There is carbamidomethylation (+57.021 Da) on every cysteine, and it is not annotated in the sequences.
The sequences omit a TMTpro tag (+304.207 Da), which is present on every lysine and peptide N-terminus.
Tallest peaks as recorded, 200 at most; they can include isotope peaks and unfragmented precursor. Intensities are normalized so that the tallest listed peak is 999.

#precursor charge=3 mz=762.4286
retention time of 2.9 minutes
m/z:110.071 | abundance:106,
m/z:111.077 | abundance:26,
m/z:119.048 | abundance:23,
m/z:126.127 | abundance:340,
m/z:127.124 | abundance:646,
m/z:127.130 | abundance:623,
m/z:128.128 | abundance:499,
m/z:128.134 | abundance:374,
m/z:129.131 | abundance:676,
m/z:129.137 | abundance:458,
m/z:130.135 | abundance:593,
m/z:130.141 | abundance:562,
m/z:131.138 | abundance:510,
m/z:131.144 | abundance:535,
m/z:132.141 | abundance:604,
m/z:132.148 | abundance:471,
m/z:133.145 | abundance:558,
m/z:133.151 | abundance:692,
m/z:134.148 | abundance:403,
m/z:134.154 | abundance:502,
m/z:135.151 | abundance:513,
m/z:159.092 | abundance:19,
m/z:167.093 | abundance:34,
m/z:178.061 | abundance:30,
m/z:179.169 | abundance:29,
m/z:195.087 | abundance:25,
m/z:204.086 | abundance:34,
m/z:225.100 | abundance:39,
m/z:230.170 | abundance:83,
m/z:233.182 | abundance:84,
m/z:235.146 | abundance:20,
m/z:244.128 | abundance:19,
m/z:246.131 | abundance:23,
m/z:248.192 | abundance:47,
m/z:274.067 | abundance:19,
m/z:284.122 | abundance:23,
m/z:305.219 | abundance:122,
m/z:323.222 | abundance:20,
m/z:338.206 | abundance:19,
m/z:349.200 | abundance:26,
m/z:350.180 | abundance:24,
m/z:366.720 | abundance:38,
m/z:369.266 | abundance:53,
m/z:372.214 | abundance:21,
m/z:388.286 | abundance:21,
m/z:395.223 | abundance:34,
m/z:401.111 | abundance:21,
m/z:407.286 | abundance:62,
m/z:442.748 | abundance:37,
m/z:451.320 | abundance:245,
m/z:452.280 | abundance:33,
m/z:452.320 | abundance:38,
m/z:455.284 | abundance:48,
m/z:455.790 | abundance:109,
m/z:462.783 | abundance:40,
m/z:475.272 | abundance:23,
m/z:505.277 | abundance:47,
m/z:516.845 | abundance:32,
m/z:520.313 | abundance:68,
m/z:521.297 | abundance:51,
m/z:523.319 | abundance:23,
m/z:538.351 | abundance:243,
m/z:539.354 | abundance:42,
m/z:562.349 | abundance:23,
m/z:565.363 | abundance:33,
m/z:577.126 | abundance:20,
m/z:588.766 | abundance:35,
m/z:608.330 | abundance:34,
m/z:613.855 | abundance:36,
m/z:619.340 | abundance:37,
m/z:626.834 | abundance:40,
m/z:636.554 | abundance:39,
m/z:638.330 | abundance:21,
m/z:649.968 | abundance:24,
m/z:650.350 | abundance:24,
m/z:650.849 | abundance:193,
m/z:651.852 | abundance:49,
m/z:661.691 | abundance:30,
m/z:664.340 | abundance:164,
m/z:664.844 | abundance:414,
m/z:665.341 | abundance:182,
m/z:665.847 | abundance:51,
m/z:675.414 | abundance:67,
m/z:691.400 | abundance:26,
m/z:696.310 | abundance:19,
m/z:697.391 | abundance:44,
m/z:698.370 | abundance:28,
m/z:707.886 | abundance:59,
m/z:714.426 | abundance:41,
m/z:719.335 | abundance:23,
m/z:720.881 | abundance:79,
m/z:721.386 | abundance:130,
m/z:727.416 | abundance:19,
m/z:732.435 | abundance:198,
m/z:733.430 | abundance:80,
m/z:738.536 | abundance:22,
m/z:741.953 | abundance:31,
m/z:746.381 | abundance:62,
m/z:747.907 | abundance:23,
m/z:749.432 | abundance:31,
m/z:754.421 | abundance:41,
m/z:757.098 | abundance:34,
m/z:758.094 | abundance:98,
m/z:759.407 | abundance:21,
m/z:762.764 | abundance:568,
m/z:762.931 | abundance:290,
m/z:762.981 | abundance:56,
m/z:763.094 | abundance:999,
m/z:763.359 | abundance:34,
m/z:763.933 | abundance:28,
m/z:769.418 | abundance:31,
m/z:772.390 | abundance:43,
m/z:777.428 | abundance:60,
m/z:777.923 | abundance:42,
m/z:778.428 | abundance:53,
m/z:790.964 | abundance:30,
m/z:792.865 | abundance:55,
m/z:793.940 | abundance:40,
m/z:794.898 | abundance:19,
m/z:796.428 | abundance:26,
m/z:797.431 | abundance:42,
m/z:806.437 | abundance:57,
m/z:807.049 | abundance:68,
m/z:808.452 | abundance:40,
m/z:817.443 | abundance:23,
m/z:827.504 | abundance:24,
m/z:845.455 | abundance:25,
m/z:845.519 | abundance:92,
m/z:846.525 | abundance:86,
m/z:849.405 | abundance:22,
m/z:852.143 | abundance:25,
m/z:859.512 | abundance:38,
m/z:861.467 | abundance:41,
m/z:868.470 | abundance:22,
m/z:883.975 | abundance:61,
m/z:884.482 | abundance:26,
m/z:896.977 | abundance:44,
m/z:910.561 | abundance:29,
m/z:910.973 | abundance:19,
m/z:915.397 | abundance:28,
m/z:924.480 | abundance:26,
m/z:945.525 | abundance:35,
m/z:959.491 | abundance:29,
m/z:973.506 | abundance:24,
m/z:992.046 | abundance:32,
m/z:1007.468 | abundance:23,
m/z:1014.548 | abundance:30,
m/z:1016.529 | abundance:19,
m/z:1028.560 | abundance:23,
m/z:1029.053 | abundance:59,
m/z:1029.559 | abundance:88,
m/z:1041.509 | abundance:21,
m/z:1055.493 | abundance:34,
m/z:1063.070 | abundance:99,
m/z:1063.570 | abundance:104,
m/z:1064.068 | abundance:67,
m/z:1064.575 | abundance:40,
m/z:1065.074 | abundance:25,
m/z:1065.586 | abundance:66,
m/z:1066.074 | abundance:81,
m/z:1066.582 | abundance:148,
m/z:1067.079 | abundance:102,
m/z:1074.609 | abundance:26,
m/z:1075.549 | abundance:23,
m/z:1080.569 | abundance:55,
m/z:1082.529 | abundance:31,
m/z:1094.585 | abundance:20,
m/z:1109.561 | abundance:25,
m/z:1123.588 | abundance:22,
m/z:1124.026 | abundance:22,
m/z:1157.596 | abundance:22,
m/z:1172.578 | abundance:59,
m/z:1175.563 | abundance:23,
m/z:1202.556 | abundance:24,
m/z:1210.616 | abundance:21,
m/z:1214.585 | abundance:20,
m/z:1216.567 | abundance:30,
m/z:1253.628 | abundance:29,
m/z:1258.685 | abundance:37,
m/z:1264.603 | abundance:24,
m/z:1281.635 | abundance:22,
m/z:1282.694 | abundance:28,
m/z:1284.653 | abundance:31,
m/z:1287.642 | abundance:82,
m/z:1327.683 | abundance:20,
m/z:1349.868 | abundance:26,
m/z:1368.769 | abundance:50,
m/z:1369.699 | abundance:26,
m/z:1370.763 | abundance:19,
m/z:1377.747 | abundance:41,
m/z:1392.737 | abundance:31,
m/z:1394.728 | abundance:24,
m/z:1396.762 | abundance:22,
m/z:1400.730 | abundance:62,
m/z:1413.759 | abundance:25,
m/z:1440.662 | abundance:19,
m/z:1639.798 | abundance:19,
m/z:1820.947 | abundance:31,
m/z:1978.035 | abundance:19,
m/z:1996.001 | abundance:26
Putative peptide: KGDECELLGHSK
Confidence: 99%
Modified residues: only the fixed ones
Molecular formula: C80[13C]21H168N20[15N]6O30S
Theoretical neutral mass: 2284.2667 Da
Cleavages seen: 9 of 11
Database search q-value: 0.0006
Organism: Homo sapiens
Observed mass: 2284.264 Da
Order not fixed by the main ion series: E4-E6
Fragment annotation:
451.32: y1
538.35: y2
675.41: y3
338.21: y3^2+
732.44: y4
366.72: y4^2+
845.52: y5
746.38: y10^2+
369.27: b1^2+
455.28: b3^2+
1327.68: b6
664.34: b6^2+
720.88: b7^2+
777.43: b8^2+
714.43: y4-H2O
827.50: y5-H2O
797.43: b9-NH3^2+
110.07: Imm-H
126.13: reporter
127.12: reporter
127.13: reporter
128.13: reporter
128.13: reporter
129.13: reporter
129.14: reporter
130.14: reporter
130.14: reporter
131.14: reporter
131.14: reporter
132.14: reporter
132.15: reporter
133.15: reporter
133.15: reporter
134.15: reporter
134.15: reporter
135.15: reporter
452.32: y1 13C
539.35: y2 13C
721.39: b7^2+ 13C
777.92: b8^2+ 13C
778.43: b8^2+ 13C2
846.53: y5 13C

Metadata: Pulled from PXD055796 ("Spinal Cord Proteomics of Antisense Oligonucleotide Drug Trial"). Sample species: Homo sapiens. Digestion was done with trypsin. The peptide ions were fragmented by HCD; the mass spectrometer was Orbitrap Astral.